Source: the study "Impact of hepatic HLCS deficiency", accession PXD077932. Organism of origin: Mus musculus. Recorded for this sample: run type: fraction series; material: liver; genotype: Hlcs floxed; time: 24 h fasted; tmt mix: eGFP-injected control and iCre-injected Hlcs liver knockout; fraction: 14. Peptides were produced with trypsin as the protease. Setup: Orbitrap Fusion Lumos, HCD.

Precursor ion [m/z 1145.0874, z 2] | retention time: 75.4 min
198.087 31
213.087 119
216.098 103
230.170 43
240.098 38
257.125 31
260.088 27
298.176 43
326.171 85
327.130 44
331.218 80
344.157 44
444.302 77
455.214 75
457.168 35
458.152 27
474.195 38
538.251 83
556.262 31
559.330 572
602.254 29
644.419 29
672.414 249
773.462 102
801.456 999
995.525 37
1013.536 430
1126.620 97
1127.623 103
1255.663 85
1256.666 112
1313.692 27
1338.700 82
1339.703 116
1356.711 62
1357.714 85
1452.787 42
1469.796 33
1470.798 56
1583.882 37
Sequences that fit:
1. (tmt)-TIDIEPDIETLLSQQSGNS	very strong
Modified residues: a TMT 6/10/11-plex tag on the N-terminus; Molecular formula: C94[13C]4H162N23[15N]O38; Cleavages seen: 10 of 18
Assignments:
198.087 31 internal-SQ-H2O
213.087 119 internal-PD
216.098 103 internal-SQ
230.170 43 cleaved tag
240.098 38 ?
257.125 31 internal-QQ
260.088 27 y3-NH3
298.176 43 ?
326.171 85 internal-PDI
327.130 44 ?
331.218 80 b1
344.157 44 internal-SQQ
444.302 77 b2
455.214 75 internal-DIEP
457.168 35 ?
458.152 27 ?
474.195 38 y5-H2O
538.251 83 ?
556.262 31 internal-PDIET
559.330 572 b3
602.254 29 y6-H2O
644.419 29 a4
672.414 249 b4
773.462 102 a5
801.456 999 b5
995.525 37 b7-H2O
1013.536 430 b7
1126.620 97 b8
1127.623 103 b8 M+1
1255.663 85 b9
1256.666 112 b9 M+1
1313.692 27 ?
1338.700 82 b10-H2O
1339.703 116 b10-H2O M+1
1356.711 62 b10
1357.714 85 b10 M+1
1452.787 42 ?
1469.796 33 b11
1470.798 56 b11 M+1
1583.882 37 ?